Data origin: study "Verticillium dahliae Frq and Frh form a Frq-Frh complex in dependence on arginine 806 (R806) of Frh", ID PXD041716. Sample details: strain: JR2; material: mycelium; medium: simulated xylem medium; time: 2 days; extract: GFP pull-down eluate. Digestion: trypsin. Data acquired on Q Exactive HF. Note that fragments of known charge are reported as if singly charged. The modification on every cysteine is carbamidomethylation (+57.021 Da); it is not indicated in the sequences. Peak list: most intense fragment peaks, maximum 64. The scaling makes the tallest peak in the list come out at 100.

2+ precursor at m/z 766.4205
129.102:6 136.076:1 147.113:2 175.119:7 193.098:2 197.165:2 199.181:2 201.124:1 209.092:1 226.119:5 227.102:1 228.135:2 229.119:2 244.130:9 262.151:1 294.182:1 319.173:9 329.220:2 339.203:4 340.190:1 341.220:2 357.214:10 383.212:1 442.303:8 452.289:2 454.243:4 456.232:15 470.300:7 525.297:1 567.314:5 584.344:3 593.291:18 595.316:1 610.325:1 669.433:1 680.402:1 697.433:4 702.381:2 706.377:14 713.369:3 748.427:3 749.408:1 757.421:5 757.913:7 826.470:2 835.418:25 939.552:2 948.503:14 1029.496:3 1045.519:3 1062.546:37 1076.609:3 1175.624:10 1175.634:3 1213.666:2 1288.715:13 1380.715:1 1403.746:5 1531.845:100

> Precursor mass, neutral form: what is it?
1530.826 Da. Working: subtract the proton mass 1.00728 from the m/z, then multiply by 2.

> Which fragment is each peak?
{"y1": 175.12, "internal DL-CO": 201.12, "b2-H2O": 226.12, "b2-NH3": 227.10, "internal IN": 228.14, "internal DL": 229.12, "b2": 244.13, "y2": 262.15, "y3": 319.17, "a3": 329.22, "b3-H2O": 339.20, "b3-NH3": 340.19, "internal LIN": 341.22, "b3": 357.21, "a4": 442.30, "b4-H2O": 452.29, "y4": 456.23, "b4": 470.30, "b5-NH3": 567.31, "b5": 584.34, "y5": 593.29, "b6-NH3": 680.40, "y12^2": 702.38, "y6": 706.38, "precursor-H2O^2": 757.42, "precursor-NH3^2": 757.91, "b7": 826.47, "y7": 835.42, "b8": 939.55, "y8": 948.50, "y9-NH3": 1045.52, "y9": 1062.55, "b9": 1076.61, "y10": 1175.62, "b10": 1213.67, "y11": 1288.72, "y12": 1403.75, "precursor": 1531.85}

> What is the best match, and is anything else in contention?
  KDLINIEIHHGSR (near certain, 99%)